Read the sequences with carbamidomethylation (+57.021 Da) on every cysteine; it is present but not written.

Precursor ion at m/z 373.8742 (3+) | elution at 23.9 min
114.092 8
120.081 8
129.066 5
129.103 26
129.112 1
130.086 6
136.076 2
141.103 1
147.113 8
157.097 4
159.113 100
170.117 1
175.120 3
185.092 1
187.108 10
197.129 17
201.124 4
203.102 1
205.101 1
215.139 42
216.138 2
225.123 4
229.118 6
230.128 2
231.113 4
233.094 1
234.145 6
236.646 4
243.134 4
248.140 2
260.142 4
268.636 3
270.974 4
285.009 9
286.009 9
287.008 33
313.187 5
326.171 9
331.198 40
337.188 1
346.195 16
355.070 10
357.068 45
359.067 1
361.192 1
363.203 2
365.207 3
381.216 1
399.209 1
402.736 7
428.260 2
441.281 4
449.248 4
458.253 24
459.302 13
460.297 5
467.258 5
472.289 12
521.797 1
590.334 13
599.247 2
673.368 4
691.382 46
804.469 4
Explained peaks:
m/z 147.113: y1
m/z 234.145: y2
m/z 331.198: y3
m/z 590.334: y5
m/z 691.382: y6
m/z 346.195: y6++
m/z 804.469: y7
m/z 402.736: y7++
m/z 467.258: y8++
m/z 187.108: b2
m/z 129.103: y1-H2O
m/z 130.086: y1-NH3
m/z 313.187: y3-H2O
m/z 157.097: y3-H2O++
m/z 441.281: y4-H2O
m/z 673.368: y6-H2O
m/z 337.188: y6-H2O++
m/z 458.253: y8-H2O++
m/z 159.113: a2
m/z 185.092: int. PS
m/z 197.129: int. IT-H2O
m/z 201.124: int. VE-CO
m/z 205.101: int. TM-CO
m/z 215.139: int. IT
m/z 225.123: int. EI-H2O
m/z 229.118: int. VE
m/z 233.094: int. TM
m/z 243.134: int. EI
m/z 260.142: int. MK
m/z 361.192: int. TMK
Sequence: SVEITMKPSK, 0.99
Formula: C48H86N12O16S
Theoretical neutral mass: 1118.6005 Da
Error: +0.2 ppm
Backbone bonds with an ion: 7 of 9
Precursor neutral mass: 1118.601 Da
Order not fixed by the main ion series: S1-V2, M6-K7

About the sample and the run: organism=Homo sapiens. Enzymatic digestion was performed using trypsin. For these spectra the fragmentation method was HCD.